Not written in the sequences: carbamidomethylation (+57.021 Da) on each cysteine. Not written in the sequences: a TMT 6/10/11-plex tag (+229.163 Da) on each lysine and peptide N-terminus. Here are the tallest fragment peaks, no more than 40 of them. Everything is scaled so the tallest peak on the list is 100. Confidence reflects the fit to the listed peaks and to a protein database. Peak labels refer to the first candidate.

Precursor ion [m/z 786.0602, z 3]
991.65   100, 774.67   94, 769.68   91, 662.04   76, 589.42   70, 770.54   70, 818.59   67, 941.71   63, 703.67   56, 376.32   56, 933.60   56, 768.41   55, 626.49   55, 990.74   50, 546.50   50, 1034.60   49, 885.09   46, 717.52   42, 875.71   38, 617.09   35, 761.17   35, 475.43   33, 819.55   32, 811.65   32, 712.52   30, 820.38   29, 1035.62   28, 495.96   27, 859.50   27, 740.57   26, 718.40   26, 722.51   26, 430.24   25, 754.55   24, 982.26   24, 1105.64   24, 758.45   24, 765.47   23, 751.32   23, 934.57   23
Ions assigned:
| m/z | ion |
|---|---|
| 376.32 | y1 |
| 430.24 | b5(2+) |
| 475.43 | y2 |
| 495.96 | b6(2+) |
| 546.50 | b7(2+) |
| 589.42 | y3 |
| 626.49 | b8(2+) |
| 662.04 | b9(2+) |
| 712.52 | b10(2+) |
| 717.52 | y4 |
| 718.40 | y4 13C |
| 722.51 | b4 |
| 740.57 | y11-H2O(2+) |
| 818.59 | y5 |
| 819.55 | y5 13C |
| 859.50 | b5 |
| 933.60 | y6 |
| 934.57 | y6 13C |
| 941.71 | b14(2+) |
| 982.26 | b15-H2O(2+) |
| 1034.60 | y7 |
| 1035.62 | y7 13C |
| 1105.64 | y8 |
Best match: EIYSHMTCATDTQNVK - very high
Formula: C94[13C]8H164N24[15N]2O33S2 | Calculated monoisotopic mass: 2355.1605 Da | Error: -0.7 ppm | Share of listed intensity explained: 53% | Bonds covered: 12 of 15 | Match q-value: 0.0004 | Neutral mass: 2355.159 Da

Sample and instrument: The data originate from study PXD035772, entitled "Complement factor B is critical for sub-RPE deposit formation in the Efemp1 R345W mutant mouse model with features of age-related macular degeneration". The sample analysed here came from Mus musculus. The proteins underwent trypsin digestion. The measurements used Orbitrap Fusion Lumos as the mass spectrometer and CID for fragmentation. The fragment scans are low resolution (about ±0.5 m/z).